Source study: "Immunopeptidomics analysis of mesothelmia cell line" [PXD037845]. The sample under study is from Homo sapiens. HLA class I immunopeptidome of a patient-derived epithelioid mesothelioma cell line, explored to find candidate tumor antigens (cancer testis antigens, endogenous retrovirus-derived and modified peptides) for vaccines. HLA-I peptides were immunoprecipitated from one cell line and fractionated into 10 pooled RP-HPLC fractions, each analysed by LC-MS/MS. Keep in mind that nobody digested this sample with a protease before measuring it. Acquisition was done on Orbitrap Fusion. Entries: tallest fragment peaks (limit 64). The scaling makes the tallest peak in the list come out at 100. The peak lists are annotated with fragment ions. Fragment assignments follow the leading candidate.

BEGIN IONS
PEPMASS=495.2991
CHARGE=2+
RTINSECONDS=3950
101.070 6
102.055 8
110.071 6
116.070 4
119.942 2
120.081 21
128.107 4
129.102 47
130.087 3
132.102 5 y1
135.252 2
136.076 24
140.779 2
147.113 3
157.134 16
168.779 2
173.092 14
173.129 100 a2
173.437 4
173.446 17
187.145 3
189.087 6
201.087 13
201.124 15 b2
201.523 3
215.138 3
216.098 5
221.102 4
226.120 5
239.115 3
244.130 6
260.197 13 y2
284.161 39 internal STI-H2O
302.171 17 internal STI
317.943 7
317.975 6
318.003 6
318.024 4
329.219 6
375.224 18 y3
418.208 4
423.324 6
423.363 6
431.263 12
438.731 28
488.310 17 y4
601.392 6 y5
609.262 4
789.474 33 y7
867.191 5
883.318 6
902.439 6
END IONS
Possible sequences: {"TVSTIIDKL": "very strong"}
Modified residues: none; Mass error: +3.2 ppm; Cleavages seen: 6 of 8; Species: Homo sapiens; Measured neutral mass: 988.584 Da; Residues the ladder does not order: T1-V2, S3-T4